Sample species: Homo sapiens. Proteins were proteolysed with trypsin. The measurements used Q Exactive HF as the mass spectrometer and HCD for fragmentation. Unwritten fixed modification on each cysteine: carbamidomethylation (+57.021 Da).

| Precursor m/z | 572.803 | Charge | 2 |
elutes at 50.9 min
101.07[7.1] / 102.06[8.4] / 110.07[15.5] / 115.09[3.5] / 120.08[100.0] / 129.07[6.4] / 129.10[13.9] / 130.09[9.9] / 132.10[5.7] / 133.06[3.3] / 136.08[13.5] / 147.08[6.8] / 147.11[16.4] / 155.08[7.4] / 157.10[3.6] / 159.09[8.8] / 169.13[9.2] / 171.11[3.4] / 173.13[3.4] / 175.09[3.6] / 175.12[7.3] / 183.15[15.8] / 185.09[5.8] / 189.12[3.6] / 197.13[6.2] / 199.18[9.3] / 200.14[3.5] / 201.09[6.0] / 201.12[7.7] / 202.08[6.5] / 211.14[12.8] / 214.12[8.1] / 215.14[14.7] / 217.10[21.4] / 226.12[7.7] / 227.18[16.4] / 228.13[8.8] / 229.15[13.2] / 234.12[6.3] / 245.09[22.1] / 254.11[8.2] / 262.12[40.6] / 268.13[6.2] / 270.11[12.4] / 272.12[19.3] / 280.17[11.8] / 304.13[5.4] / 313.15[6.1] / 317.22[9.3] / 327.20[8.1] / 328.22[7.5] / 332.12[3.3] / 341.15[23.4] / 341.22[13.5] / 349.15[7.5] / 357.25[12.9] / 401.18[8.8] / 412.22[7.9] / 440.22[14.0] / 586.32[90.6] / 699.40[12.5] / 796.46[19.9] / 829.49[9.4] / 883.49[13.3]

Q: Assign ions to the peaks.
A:
y1	147.11
y3	317.22
y6	586.32
y7	699.40
y8	796.46
y9	883.49
b2	262.12
b3	349.15
y1-H2O	129.10
y1-NH3	130.09
y2-NH3	229.15
b2-NH3	245.09
b3-NH3	332.12
a2	234.12
internal-PG	155.08
internal-SP-CO	157.10
internal-AV	171.11
internal-PL-CO	183.15
internal-SP	185.09
internal-NS	202.08
internal-PL	211.14
internal-PGD	270.11
internal-PGDA	341.15
internal-NSPL	412.22
internal-PGDAV	440.22
immonium F	120.08

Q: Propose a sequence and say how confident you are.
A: FNSPLPGDAVK
Probability: 99%

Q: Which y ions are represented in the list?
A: y1, y3, y6, y7, y8 and y9.

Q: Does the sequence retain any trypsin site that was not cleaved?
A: Count: 0.

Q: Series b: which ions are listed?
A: b2 and b3.